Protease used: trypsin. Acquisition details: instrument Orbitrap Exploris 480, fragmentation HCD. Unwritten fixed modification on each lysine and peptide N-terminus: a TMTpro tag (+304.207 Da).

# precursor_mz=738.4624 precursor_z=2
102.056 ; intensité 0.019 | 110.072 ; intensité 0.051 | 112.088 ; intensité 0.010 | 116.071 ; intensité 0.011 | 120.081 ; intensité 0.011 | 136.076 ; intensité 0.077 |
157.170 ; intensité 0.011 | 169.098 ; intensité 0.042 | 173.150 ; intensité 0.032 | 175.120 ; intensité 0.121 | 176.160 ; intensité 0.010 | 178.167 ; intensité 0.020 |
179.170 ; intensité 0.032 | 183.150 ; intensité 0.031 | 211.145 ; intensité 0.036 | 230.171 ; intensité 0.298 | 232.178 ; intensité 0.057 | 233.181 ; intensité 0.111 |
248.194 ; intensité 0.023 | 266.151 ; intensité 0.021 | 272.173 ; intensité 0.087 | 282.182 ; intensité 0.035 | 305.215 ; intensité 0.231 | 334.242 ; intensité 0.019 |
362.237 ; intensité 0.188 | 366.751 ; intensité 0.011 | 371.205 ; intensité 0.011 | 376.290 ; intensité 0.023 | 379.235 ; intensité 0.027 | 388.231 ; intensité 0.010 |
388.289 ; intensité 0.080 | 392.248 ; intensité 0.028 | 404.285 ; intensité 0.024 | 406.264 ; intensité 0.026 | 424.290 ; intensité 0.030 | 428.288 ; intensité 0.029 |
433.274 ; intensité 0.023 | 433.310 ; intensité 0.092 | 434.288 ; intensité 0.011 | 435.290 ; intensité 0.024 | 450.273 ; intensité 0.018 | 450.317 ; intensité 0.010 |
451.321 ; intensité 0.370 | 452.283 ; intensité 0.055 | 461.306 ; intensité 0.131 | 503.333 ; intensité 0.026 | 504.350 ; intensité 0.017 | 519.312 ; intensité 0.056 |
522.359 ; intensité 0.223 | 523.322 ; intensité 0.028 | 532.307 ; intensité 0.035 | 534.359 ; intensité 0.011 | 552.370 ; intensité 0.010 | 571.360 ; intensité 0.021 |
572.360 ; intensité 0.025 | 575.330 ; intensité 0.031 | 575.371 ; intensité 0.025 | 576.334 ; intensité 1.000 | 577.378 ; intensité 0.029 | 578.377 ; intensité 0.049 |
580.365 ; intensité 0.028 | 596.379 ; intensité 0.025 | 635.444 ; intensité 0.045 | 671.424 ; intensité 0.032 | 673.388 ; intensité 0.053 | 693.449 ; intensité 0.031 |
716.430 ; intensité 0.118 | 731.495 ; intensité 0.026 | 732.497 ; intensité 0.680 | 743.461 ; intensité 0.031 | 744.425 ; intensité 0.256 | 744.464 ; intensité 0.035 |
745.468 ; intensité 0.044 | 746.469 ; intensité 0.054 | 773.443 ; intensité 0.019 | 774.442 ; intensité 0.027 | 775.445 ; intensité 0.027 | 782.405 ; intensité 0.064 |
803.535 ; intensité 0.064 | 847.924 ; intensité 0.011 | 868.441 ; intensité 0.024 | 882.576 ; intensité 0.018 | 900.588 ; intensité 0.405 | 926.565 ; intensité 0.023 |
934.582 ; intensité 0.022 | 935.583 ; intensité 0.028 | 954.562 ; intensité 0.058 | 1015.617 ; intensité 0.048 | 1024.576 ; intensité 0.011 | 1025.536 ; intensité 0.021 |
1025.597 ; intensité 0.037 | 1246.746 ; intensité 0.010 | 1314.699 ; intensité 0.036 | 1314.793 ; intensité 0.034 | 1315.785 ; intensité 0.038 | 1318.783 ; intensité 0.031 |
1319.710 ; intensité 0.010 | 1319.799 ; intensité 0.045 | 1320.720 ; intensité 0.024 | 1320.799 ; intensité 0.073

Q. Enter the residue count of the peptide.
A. Length: 9 residues.

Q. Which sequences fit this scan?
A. {"GVDPAPLAK": 0.99}

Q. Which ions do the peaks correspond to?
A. 576.334: b3, 732.497: y4, 900.588: y6, 451.321: y1, 744.425: b5, 305.215: intact tag, 522.359: y2, 362.237: b1, 461.306: b2, 716.430: a5, 433.310: a2, 803.535: y5, 954.562: b7, 673.388: b4, 1015.617: y7, 635.444: y3, 169.098: internal PA, 1025.597: b8, 211.145: internal PL, 282.182: internal APL, 183.150: internal PL-CO, 379.235: internal PAPL, 926.565: a7, 266.151: internal PAP, 334.242: a1, 450.273: internal PAPLA, 504.350: y2-H2O, 366.751: y4^2

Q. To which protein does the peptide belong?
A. E3 ubiquitin-protein ligase HECTD1 (Hectd1, Q69ZR2), residues 221 to 229.

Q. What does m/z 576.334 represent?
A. m/z 576.334 is labelled b3, which refers to the first 3 residues (GVD), charge 1+.